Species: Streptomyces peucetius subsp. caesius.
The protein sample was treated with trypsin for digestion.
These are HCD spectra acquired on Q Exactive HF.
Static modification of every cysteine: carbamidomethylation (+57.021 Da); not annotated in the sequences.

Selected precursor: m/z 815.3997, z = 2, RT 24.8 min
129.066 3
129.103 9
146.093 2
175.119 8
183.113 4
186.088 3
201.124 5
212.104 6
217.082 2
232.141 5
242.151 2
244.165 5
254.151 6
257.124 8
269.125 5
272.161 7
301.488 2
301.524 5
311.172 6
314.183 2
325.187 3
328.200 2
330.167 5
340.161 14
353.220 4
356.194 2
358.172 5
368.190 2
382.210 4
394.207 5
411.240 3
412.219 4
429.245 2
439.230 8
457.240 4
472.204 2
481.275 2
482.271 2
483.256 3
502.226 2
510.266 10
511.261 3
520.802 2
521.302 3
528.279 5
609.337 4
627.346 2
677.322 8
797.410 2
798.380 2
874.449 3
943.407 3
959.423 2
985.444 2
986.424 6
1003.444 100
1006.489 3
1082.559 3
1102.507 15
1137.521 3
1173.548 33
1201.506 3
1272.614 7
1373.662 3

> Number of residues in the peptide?
Number of residues: 16.

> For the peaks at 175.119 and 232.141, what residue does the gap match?
A residue mass of 57.021, that of glycine (G), matches the observed gap of 57.022.

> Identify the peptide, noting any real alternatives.
AGQTVAVPNDTTNEGR, 99%

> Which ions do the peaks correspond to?
m/z 129.066: b2
m/z 175.119: y1
m/z 183.113: int. TV-H2O
m/z 186.088: int. GQ
m/z 201.124: int. TV
m/z 212.104: int. PN
m/z 217.082: int. DT
m/z 232.141: y2
m/z 254.151: int. TVA-H2O
m/z 257.124: b3
m/z 272.161: int. TVA
m/z 311.172: int. VPN
m/z 340.161: b4-H2O
m/z 358.172: b4
m/z 382.210: int. AVPN
m/z 429.245: a5
m/z 439.230: b5-H2O
m/z 457.240: b5
m/z 502.226: y9++
m/z 510.266: b6-H2O
m/z 528.279: b6
m/z 609.337: b7-H2O
m/z 627.346: b7
m/z 677.322: y6
m/z 985.444: y9-H2O
m/z 986.424: y9-NH3
m/z 1003.444: y9
m/z 1102.507: y10
m/z 1173.548: y11
m/z 1272.614: y12
m/z 1373.662: y13

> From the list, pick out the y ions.
y1, y2, y6, y9, y10, y11, y12 and y13.